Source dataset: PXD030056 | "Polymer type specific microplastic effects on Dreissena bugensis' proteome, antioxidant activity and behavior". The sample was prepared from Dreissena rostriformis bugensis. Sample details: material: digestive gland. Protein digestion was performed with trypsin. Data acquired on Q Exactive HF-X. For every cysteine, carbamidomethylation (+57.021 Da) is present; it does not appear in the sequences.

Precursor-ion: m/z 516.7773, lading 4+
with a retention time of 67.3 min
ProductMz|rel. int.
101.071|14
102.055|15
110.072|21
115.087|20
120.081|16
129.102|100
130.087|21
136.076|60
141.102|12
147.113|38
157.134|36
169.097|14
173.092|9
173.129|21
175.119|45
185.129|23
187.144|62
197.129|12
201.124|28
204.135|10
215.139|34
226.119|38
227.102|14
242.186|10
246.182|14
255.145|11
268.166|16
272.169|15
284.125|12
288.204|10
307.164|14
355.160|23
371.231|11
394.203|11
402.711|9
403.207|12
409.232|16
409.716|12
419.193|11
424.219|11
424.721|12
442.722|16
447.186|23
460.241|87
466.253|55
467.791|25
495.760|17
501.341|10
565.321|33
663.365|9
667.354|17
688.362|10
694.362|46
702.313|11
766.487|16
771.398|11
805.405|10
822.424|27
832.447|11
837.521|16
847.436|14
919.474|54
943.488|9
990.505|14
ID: KIPEGYTATLAPQEVGPHR (98%)
Elemental formula: C92H146N26O28
Calculated mass: 2063.0800 Da
Mass error: +0.1 ppm
Explained intensity: 44%
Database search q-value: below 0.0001
Measured neutral mass: 2063.080 Da
Assignments:
imm Q: 101.071
imm E: 102.055
imm H: 110.072
imm Y: 136.076
y1: 175.119
b2: 242.186
int. PEG: 284.125
y8^3: 307.164
int. PQE: 355.160
y7-H2O^2: 402.711
y3: 409.232
int. PEGY: 447.186
y8^2: 460.241
y4: 466.253
y9^2: 495.760
y5: 565.321
b6: 688.362
y6: 694.362
b7-H2O: 771.398
y7: 822.424
y8: 919.474
b9-H2O: 943.488
y9: 990.505